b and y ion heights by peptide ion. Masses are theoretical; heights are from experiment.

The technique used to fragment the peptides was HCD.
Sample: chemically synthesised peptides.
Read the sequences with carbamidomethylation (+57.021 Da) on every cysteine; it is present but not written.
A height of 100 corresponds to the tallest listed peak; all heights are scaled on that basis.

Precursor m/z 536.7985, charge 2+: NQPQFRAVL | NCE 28
132.10(3%) y1; 243.11(30%) b2; 415.75(34%) y7++; 421.72(2%) b7++; 458.31(2%) y4; 605.38(6%) y5; 733.44(4%) y6; 830.49(100%) y7
842.43(1%) b7; 941.50(2%) b8

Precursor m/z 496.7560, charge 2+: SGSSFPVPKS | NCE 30
106.05(7%) y1; 145.06(15%) b2; 232.09(9%) b3; 234.14(9%) y2; 264.16(4%) y5++; 319.12(3%) b4; 331.20(100%) y3; 337.70(4%) y6++
430.27(6%) y4; 444.23(2%) b9++; 466.19(4%) b5; 527.32(48%) y5; 563.25(1%) b6; 662.31(3%) b7; 674.39(13%) y6; 761.42(11%) y7
848.45(9%) y8

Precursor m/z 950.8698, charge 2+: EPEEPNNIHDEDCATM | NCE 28
150.06(27%) y1; 227.10(14%) b2; 251.11(100%) y2; 322.14(7%) y3; 356.15(24%) b3; 482.17(7%) y4; 485.19(21%) b4; 660.25(3%) y11++
708.78(22%) y12++; 710.29(6%) b12++; 773.30(5%) y13++; 790.30(13%) b13++; 825.82(17%) b14++; 876.34(14%) b15++; 886.35(9%) y15++; 923.41(5%) b8
978.33(35%) y8; 1060.47(7%) b9; 1091.41(9%) y9; 1175.50(4%) b10; 1205.46(7%) y10; 1304.54(4%) b11; 1319.50(4%) y11; 1416.55(75%) y12
1419.57(6%) b12; 1545.59(6%) y13; 1650.63(7%) b14; 1674.64(3%) y14

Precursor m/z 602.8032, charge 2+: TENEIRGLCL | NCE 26
132.10(6%) y1; 231.10(49%) b2; 292.13(44%) y2; 345.14(7%) b3; 400.70(1%) b7++; 457.24(4%) b8++; 462.24(2%) y4; 474.18(12%) b4
487.76(5%) y8++; 537.26(9%) b9++; 552.28(2%) y9++; 587.27(1%) b5; 618.34(23%) y5; 731.42(28%) y6; 743.37(10%) b6; 800.39(4%) b7
860.47(21%) y7; 913.47(47%) b8; 974.51(100%) y8; 1073.50(8%) b9; 1103.55(4%) y9

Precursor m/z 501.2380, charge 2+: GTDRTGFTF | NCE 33
159.08(8%) b2; 166.09(100%) y1; 267.13(49%) y2; 418.70(7%) b8++; 430.20(13%) b4; 531.25(7%) b5; 588.27(23%) b6; 728.37(4%) y6
735.34(94%) b7; 836.39(54%) b8; 843.40(19%) y7

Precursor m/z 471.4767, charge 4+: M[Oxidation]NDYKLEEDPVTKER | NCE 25
175.12(6%) y1; 262.09(11%) b2; 267.16(6%) y4++; 365.22(100%) y6++; 377.11(8%) b3; 422.73(9%) y7++; 432.26(7%) y3; 448.58(7%) y11+++
487.25(13%) y8++; 502.93(38%) y12+++; 533.30(29%) y4; 540.18(4%) b4; 541.27(33%) y13+++; 551.77(23%) y9++; 577.74(24%) b9++; 579.29(31%) y14+++
608.31(26%) y10++; 626.26(3%) b10++; 632.37(4%) y5; 672.36(4%) y11++; 729.43(4%) y6; 844.45(3%) y7; 1154.47(2%) b9

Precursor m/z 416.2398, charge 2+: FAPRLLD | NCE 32
134.04(7%) y1; 219.11(11%) b2; 247.13(1%) y2; 307.19(9%) y5++; 472.27(2%) b4; 516.31(4%) y4; 585.35(2%) b5; 613.37(100%) y5
684.40(15%) y6

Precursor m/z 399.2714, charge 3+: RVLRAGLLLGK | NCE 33
147.11(29%) y1; 204.13(34%) y2; 256.18(2%) b2; 263.18(6%) b4++; 317.22(9%) y3; 327.21(9%) b6++; 369.26(4%) b3; 383.76(62%) b7++
430.30(3%) y4; 440.30(100%) b8++; 470.82(1%) y9++; 496.84(32%) b9++; 525.35(39%) b10++; 671.45(2%) y7; 766.50(8%) b7; 879.59(7%) b8

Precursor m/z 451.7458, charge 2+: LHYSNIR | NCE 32
175.12(8%) y1; 251.15(42%) b2; 288.20(1%) y2; 395.20(67%) y6++; 402.25(2%) y3; 414.21(5%) b3; 489.28(27%) y4; 615.29(1%) b5
652.34(100%) y5; 789.40(5%) y6

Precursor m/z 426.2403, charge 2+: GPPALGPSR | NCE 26
155.08(29%) b2; 175.12(2%) y1; 252.13(6%) b3; 323.17(7%) b4; 349.20(7%) y7++; 359.20(4%) y3; 397.73(7%) y8++; 416.23(24%) y4
436.26(7%) b5; 493.28(1%) b6; 529.31(14%) y5; 600.35(12%) y6; 697.40(100%) y7

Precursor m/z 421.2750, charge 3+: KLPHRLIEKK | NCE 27
147.11(6%) y1; 242.19(4%) b2; 275.21(6%) y2; 462.29(2%) y7++; 494.31(4%) b8++; 510.82(100%) y8++; 558.36(5%) b9++; 567.36(22%) y9++
987.61(2%) b8

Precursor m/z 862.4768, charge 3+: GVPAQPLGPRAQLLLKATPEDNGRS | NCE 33
157.10(4%) b2; 254.15(5%) b3; 319.17(1%) y3; 325.19(7%) b4; 387.67(3%) y7++; 433.22(29%) y4; 438.20(1%) y8++; 453.25(6%) b5
537.76(10%) y10++; 548.24(6%) y5; 594.30(2%) y11++; 677.28(2%) y6; 720.40(4%) b8; 774.34(52%) y7; 856.02(5%) b17++; 875.39(28%) y8
906.55(4%) b18++; 933.51(3%) y17++; 946.42(44%) y9; 962.02(9%) y18++; 1018.57(5%) y19++; 1019.59(2%) b20++; 1067.09(100%) y20++; 1074.52(19%) y10
1077.11(1%) b21++; 1131.12(12%) y21++; 1166.64(14%) y22++; 1187.60(5%) y11; 1215.17(22%) y23++; 1300.69(2%) y12; 1398.82(3%) b14; 1511.91(3%) b15

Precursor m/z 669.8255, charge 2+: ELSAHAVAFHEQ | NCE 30
147.08(100%) y1; 243.13(18%) b2; 276.12(20%) y2; 330.17(11%) b3; 413.18(43%) y3; 469.73(61%) y8++; 505.25(12%) y9++; 532.27(43%) b10++
538.26(21%) b5; 548.76(36%) y10++; 560.25(20%) y4; 596.79(50%) b11++; 605.30(12%) y11++; 609.30(27%) b6; 631.28(41%) y5; 708.37(20%) b7
730.35(36%) y6; 779.40(27%) b8; 801.39(52%) y7; 926.47(45%) b9; 938.45(36%) y8; 1009.48(11%) y9; 1063.53(16%) b10; 1192.57(9%) b11